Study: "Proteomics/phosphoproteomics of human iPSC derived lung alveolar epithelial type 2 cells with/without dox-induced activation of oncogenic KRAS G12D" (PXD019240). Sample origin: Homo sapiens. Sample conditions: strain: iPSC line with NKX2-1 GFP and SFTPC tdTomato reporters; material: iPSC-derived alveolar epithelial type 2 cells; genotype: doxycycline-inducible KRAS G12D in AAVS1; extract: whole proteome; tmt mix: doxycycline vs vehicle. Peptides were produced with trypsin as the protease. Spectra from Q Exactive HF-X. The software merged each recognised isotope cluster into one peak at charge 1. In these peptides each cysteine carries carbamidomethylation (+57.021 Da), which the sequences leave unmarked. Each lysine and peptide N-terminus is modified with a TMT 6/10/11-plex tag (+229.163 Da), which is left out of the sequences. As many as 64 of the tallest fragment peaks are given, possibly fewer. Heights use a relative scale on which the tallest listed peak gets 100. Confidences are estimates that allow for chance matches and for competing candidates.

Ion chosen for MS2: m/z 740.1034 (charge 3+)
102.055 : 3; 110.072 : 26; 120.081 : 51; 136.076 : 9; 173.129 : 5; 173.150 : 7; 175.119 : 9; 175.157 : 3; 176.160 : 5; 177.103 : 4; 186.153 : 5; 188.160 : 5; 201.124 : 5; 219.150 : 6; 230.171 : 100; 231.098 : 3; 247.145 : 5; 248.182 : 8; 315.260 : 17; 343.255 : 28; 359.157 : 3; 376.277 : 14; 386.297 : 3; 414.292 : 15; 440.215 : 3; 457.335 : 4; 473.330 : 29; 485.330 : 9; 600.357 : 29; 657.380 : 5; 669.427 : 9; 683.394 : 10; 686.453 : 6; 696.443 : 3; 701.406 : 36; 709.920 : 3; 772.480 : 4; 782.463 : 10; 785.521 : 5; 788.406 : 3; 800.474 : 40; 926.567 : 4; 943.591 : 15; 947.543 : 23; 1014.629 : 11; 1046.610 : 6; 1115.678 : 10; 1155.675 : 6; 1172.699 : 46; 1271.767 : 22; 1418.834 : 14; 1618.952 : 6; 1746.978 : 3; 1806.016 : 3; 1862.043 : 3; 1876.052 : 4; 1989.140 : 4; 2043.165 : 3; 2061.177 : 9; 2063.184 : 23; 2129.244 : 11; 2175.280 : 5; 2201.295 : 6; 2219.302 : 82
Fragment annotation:
376.277: y1
473.330: y2
686.453: y4
785.521: y5
943.591: y7
1014.629: y8
1115.678: y9
1172.699: y10
1271.767: y11
1418.834: y12
709.920: y12++
1618.952: y14
1876.052: y17
343.255: b1
414.292: b2
485.330: b3
600.357: b4
701.406: b5
800.474: b6
947.543: b7
1046.610: b8
669.427: y4-NH3
926.567: y7-NH3
1155.675: y10-NH3
683.394: b5-H2O
782.463: b6-H2O
315.260: a1
386.297: a2
457.335: a3
772.480: a6
173.129: int(TV-CO)
201.124: int(TV)
219.150: int(VF-CO)
247.145: int(VF)
359.157: int(AADT)
120.081: imm(F)
230.171: cleaved tag
ID: LAADTVFVGTAGTVGRPK
Assignment confidence: 0.99
Other contenders: none in contention
Formula: C94[13C]8H170N24[15N]2O28; Calculated monoisotopic mass: 2217.2887 Da; Share of listed intensity explained: 71%; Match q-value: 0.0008; Taxon: Homo sapiens; Measured neutral mass: 2217.288 Da; Order not shown by the fragments: G12-T13, G15-R16